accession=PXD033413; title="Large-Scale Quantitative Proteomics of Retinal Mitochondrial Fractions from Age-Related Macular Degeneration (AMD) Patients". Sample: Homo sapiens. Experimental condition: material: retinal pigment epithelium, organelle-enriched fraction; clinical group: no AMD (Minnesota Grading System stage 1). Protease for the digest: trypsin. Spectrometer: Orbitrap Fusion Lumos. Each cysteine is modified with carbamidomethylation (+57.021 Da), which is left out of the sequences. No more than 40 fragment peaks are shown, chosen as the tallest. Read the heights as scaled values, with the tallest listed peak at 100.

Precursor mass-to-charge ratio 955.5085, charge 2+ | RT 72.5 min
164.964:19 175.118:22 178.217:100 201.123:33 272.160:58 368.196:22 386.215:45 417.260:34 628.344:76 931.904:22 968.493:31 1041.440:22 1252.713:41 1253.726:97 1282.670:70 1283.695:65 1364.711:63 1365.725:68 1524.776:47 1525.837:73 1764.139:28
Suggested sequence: FLREPVVTPQDLEGPGR
Confidence: 90%
PTMs: none | Chemical formula: C85H136N24O26 | Monoisotopic mass: 1909.0058 Da | Explained intensity: 44% | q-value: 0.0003 | From protein: Microtubule-associated protein 1S (MAP1S, Q66K74) | Residues: 453-469 | Taxon: Homo sapiens | Observed mass: 1909.002 Da | Stretches of unproven order: F1-R3, P5-T8, P9-D11, L12-E13, G14-G16
Ion assignments: y1 at 175.118, y4 at 386.215, b3 at 417.260, y6 at 628.344, y9 at 968.493, b11 at 1282.670, y13 at 1364.711, y13 M+1 at 1365.725, b13 at 1524.776